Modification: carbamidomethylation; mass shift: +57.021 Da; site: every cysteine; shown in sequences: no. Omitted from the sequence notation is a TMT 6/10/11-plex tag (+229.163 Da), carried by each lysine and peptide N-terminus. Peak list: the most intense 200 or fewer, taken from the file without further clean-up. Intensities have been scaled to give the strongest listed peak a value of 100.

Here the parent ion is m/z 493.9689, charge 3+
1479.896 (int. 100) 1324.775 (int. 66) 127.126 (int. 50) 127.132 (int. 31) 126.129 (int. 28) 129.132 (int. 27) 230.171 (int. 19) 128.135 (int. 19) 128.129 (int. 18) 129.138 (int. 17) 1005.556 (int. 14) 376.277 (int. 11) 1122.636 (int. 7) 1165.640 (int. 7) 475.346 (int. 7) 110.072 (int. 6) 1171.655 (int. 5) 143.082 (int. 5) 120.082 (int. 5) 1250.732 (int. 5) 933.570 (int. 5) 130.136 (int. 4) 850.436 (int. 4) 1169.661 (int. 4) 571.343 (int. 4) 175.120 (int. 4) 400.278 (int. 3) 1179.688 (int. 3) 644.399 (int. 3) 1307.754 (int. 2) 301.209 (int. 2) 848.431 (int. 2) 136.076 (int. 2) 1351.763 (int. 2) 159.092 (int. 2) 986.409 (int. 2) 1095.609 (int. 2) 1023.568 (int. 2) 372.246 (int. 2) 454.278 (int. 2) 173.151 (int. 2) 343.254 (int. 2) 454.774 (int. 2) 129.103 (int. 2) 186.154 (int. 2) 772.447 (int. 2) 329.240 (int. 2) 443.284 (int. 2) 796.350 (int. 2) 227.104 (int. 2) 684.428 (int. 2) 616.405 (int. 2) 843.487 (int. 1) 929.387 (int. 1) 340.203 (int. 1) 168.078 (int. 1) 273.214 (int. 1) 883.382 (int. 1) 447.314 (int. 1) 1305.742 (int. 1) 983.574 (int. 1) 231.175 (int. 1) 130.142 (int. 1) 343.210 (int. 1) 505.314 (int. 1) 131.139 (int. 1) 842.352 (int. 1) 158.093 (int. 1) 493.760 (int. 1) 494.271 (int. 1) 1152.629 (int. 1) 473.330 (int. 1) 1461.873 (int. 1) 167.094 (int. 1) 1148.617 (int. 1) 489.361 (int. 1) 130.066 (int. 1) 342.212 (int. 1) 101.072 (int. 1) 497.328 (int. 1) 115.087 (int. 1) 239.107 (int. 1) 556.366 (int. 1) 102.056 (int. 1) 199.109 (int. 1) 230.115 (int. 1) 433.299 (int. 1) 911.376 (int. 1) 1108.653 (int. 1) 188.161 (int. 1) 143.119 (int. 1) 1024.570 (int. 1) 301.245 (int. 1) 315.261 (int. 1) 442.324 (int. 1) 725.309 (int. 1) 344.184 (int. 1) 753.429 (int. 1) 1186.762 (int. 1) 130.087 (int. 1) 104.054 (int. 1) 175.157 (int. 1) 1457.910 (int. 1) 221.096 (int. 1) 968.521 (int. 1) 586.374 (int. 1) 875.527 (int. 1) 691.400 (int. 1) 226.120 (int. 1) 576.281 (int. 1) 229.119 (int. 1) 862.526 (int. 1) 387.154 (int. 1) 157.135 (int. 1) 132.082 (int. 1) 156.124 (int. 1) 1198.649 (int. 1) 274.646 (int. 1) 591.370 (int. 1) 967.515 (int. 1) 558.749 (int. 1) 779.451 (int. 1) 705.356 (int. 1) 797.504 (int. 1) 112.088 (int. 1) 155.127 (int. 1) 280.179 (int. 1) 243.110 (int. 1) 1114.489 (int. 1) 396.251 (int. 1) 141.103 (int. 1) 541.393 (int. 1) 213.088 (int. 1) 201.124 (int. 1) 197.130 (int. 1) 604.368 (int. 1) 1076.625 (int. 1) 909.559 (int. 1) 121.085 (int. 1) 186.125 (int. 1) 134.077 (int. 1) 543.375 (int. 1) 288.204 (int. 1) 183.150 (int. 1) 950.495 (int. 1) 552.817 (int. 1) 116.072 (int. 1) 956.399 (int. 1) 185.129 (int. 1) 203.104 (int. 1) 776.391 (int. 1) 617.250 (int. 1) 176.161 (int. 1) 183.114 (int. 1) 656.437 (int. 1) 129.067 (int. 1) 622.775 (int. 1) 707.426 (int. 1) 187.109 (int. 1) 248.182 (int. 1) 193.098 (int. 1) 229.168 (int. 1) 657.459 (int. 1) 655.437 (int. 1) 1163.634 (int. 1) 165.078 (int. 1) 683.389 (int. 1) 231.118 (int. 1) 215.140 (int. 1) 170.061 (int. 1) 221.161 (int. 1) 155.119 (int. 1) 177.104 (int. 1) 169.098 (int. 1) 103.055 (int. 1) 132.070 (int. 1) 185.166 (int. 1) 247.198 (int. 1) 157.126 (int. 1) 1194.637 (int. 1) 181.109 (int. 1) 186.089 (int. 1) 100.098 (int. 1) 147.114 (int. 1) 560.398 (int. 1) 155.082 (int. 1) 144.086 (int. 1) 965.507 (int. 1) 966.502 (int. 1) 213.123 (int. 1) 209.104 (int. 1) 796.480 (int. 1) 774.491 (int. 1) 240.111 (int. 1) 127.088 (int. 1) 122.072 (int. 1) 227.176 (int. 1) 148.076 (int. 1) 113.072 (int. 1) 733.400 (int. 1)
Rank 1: AAAQILADVK and a sodium ion in place of a proton (+21.982 Da), position not fixed by the fragments
ID confidence: tentative
Neutral mass: 1478.885 Da
Fragment annotation:
1479.896	parent
127.126	reporter ion
127.132	reporter ion
126.129	reporter ion
129.132	reporter ion
230.171	whole tag
128.135	reporter ion
128.129	reporter ion
129.138	reporter ion
1005.556	b8
376.277	y1
475.346	y2
130.136	reporter ion
571.343	b4
1179.688	y9
301.209	b1
372.246	b2
443.284	b3
684.428	b5
273.214	a1
231.175	whole tag isotope
130.142	reporter ion
131.139	reporter ion
101.072	Q immonium
1108.653	y8
779.451	y5-17
797.504	b6
909.559	y6
656.437	a5
683.389	y4
796.480	y5

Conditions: The sample derives from Cupriavidus necator H16. Recorded for this sample: strain: H16; material: cells. The enzyme used for digestion was trypsin. The peptides were measured on Q Exactive. Peaks come from MaxQuant's processed lists, in which most multiply charged fragments are given as 1+.